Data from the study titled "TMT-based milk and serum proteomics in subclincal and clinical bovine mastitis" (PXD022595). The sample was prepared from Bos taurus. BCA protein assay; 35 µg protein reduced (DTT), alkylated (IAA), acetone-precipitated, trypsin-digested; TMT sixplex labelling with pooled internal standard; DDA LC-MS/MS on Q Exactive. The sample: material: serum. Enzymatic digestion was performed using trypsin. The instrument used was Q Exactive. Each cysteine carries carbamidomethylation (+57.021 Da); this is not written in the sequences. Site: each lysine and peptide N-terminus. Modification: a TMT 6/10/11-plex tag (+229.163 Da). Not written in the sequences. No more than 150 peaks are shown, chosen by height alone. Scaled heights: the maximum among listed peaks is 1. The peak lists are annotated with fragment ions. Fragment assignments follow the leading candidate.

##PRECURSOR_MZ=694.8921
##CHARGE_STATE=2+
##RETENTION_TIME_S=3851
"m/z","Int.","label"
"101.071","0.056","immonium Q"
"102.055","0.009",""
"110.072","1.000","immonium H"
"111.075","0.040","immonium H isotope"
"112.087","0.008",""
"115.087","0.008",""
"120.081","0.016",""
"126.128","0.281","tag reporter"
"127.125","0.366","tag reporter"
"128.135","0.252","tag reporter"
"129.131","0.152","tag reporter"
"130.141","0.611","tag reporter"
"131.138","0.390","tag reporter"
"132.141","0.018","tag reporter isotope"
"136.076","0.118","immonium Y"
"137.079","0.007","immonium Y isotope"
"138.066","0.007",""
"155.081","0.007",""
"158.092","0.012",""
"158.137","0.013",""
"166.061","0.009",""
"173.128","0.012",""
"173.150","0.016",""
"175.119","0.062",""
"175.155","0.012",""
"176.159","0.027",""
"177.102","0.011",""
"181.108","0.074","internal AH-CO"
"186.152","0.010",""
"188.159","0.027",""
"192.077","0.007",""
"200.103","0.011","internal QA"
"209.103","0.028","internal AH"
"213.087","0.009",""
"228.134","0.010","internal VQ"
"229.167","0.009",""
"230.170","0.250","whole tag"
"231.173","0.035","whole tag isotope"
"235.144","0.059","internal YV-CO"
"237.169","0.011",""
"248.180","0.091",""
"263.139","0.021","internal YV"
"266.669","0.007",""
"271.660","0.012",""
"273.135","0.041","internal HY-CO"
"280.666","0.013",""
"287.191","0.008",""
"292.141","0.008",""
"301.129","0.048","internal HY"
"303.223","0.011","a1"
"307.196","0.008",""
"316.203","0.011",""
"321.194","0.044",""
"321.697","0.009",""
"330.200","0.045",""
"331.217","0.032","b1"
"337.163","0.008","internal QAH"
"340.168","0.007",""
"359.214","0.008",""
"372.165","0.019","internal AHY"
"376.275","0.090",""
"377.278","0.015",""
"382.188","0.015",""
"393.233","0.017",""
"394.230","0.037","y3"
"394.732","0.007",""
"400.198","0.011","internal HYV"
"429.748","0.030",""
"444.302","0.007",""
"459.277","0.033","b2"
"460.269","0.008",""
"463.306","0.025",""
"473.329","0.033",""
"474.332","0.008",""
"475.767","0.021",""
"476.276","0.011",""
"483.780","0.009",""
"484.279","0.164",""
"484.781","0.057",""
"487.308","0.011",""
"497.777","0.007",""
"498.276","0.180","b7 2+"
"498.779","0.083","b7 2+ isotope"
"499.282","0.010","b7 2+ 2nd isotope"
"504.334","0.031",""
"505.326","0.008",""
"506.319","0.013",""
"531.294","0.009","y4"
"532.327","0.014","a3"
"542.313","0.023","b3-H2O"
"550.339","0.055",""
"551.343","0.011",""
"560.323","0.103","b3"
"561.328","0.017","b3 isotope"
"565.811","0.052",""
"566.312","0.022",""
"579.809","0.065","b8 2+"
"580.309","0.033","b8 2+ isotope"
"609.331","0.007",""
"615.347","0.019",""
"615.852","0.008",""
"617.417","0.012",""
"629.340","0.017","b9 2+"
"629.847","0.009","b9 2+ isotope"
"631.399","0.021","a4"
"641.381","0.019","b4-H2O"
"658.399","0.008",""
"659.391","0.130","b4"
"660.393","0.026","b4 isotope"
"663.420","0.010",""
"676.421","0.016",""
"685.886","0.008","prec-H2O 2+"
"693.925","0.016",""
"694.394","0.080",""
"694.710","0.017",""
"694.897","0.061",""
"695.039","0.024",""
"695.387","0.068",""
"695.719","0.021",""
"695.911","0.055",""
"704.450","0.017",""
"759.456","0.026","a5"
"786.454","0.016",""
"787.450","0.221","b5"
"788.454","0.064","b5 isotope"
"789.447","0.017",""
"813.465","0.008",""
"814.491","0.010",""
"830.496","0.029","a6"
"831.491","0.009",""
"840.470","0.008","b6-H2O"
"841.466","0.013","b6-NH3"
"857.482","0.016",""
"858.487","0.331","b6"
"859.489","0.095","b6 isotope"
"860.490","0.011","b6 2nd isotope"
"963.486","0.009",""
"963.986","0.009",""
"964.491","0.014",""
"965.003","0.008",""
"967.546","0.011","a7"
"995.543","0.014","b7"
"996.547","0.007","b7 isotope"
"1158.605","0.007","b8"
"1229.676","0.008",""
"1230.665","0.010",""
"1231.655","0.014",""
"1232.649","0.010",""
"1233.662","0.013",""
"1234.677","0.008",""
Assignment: TQTVQAHYVL
P(correct): 0.99
Lower-ranked matches: none in contention
Modified residues: only the fixed ones
Chemical formula: C60[13C]4H102N15[15N]O18
Calculated monoisotopic mass: 1387.7663 Da
Precursor error: +2.4 ppm
Share of listed intensity explained: 75%
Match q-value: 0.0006
Source protein: Alpha-2-macroglobulin (A2M, Q7SIH1)